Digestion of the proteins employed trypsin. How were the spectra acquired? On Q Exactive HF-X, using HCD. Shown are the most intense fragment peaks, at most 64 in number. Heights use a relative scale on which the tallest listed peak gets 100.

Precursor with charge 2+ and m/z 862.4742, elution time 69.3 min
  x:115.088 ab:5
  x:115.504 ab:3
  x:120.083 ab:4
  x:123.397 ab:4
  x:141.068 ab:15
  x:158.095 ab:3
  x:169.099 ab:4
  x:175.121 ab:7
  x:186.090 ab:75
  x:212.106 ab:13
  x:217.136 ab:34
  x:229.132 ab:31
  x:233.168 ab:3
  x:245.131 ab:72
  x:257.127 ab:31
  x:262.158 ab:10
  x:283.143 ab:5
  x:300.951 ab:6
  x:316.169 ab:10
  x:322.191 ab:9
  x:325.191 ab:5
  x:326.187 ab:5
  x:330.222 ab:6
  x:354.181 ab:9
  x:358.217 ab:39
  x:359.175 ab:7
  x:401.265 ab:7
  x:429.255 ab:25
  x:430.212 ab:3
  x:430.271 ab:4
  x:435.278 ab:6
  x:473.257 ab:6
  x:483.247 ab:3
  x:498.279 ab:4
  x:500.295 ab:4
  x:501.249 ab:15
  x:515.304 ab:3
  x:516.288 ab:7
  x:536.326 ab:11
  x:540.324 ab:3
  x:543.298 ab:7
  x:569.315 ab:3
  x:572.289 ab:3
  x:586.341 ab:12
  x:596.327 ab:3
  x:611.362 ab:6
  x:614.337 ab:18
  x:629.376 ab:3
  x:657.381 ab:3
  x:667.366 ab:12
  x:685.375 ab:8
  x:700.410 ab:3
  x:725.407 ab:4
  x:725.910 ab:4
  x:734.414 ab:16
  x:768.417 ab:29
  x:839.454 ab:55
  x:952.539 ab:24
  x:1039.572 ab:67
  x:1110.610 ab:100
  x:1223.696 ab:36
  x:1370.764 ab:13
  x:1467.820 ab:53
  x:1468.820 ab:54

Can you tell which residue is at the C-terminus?
Arginine (R).

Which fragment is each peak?
120.083 Imm-F, 158.095 a3, 169.099 int(AP), 175.121 y1, 186.090 b3, 217.136 int(PF-CO), 229.132 a4, 245.131 int(PF), 257.127 b4, 316.169 int(APF), 322.191 y2, 326.187 a5, 354.181 b5, 358.217 int(PFI), 429.255 int(APFI), 435.278 y3, 473.257 a6, 501.249 b6, 516.288 int(PFIAS), 536.326 y4, 586.341 a7, 596.327 b7-H2O, 614.337 b7, 629.376 int(PFIASL), 657.381 a8, 667.366 y5, 685.375 b8, 725.407 y13-H2O²⁺, 725.910 y13-H2O²⁺ isotope, 734.414 y13²⁺, 768.417 y6, 839.454 y7, 952.539 y8, 1039.572 y9, 1110.610 y10, 1223.696 y11, 1370.764 y12, 1467.820 y13, 1468.820 y13 isotope

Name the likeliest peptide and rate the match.
GGAAPFIASLATMTIFR, high

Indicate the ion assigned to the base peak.
m/z 1110.610 is labelled y10, which refers to the last 10 residues (ASLATMTIFR), charge 1+.

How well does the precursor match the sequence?
Error +12.3 ppm vs. calculated m/z 862.4636.